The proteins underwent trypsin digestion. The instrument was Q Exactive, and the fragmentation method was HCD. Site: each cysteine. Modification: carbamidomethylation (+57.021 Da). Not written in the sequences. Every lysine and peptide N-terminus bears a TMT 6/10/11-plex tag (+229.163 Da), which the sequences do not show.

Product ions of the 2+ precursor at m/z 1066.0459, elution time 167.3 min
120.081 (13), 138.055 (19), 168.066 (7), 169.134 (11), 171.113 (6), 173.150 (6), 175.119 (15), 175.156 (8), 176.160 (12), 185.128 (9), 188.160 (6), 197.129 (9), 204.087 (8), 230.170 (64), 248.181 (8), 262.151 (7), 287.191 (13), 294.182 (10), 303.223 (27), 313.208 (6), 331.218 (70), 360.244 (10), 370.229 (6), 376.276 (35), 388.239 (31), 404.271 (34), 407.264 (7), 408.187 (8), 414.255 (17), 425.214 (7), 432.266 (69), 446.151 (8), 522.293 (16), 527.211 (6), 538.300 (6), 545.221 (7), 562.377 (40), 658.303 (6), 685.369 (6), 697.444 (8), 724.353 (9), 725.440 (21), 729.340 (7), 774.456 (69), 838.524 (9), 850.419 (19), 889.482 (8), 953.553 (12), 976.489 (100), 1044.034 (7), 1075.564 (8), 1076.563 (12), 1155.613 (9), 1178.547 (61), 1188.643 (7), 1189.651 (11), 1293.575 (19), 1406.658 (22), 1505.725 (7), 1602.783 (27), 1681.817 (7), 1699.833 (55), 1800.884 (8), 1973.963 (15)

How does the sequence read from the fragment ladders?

Precursor neutral mass is 2130.077 Da (m/z 1066.0459, charge state 2+).

y ladder (C-terminus first), start = water + proton (19.018):
y1 175.119: +156.101 = R
y2 262.151: +87.032 = S
y3 425.214: +163.063 = Y
y4 538.300: +113.086 = L/I
y5 685.369: +147.069 = F
y(n) 976.489: +291.120 = a gap that fits Q + Y (order open)
y(n) 1178.547: +202.058 = a gap that fits A + M, or D + S (order open)
y(n) 1293.575: +115.028 = D
y(n) 1406.658: +113.083 = L/I
y(n) 1505.725: +99.067 = V
y(n) 1602.783: +97.058 = P
y(n) 1699.833: +97.050 = P
y(n) 1800.884: +101.051 = T
Intact peptide (MH+) less the final y ion: 330.20 = T with the terminal +229.16

Reading from the N-terminal end, the b series starts at a proton (1.007):
b1 331.218: +330.211 = T with the terminal +229.16
b2 432.266: +101.048 = T
b(n) 725.440: +293.174 = a gap that fits H + R (order open)
b(n) 838.524: +113.084 = L/I
b(n) 953.553: +115.029 = D
b(n) 1155.613: +202.060 = a gap that fits A + M, or D + S (order open)

Together the steps give TTPPVLD(202.060 Da)(291.120 Da)FLYSR, with each open stretch written as its mass. Leu and Ile weigh the same, so both are written L.

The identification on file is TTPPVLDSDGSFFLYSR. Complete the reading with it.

Gap 202.060 -> SD (202.059)
Gap 291.120 -> GSF (291.122)
The whole peptide comes to 2130.084 Da, against 2130.077 measured.

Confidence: 99%
What each peak is: [(120.081, "Imm-F"), (169.134, "internal PV-CO"), (175.119, "y1"), (197.129, "internal PV"), (230.170, "tag ion"), (262.151, "y2"), (294.182, "internal PPV"), (303.223, "a1"), (331.218, "b1"), (404.271, "a2"), (407.264, "internal PPVL"), (408.187, "y3-NH3"), (414.255, "b2-H2O"), (425.214, "y3"), (432.266, "b2"), (522.293, "internal PPVLD"), (538.300, "y4"), (685.369, "y5"), (697.444, "a5"), (725.440, "b5"), (838.524, "b6"), (850.419, "y15 2+"), (953.553, "b7"), (976.489, "y8"), (1155.613, "b9"), (1178.547, "y10"), (1293.575, "y11"), (1406.658, "y12"), (1505.725, "y13"), (1602.783, "y14"), (1681.817, "y15-H2O"), (1699.833, "y15"), (1800.884, "y16")]